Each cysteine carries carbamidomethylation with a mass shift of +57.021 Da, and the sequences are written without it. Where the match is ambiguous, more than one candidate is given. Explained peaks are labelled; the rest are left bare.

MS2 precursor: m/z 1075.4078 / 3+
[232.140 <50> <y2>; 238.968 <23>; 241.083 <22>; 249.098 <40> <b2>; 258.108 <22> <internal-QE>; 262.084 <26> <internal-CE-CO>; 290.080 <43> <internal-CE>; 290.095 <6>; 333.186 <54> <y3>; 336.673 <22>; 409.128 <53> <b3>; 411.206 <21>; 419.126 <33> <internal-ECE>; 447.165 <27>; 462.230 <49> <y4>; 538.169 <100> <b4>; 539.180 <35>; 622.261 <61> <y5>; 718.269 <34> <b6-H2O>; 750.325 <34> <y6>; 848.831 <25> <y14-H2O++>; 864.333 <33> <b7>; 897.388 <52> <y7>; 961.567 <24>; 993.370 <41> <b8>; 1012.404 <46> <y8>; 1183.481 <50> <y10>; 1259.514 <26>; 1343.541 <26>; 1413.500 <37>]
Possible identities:
1. [Gln->pyro-Glu]-QHCEPTQECEEVQENCGNDFQCETGR, confident
Theoretical neutral mass: 3223.1972 Da | Matched intensity: 76% | Bonds covered: 13 of 25 | Stretches of unproven order: Q1-H2, P5-Q7, C9-C16, G17-N18, G25-R26

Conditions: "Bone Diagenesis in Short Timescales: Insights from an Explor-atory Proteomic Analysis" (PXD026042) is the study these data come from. The sample was obtained from Rattus rattus. Exploratory bottom-up proteomics of rat limb bones to see how post-mortem conditions affect bone protein decay over short forensic timescales. Whole carcasses and excised fleshed limbs were exposed on a plastic surface, and defleshed bones were buried in soil. Samples were retrieved at intervals over 28 weeks, with 0-week controls. Sample details: material: limb bone; extract: acid-insoluble guanidine hydrochloride extract. The peptides result from digestion with trypsin. These spectra were measured on Q Exactive HF.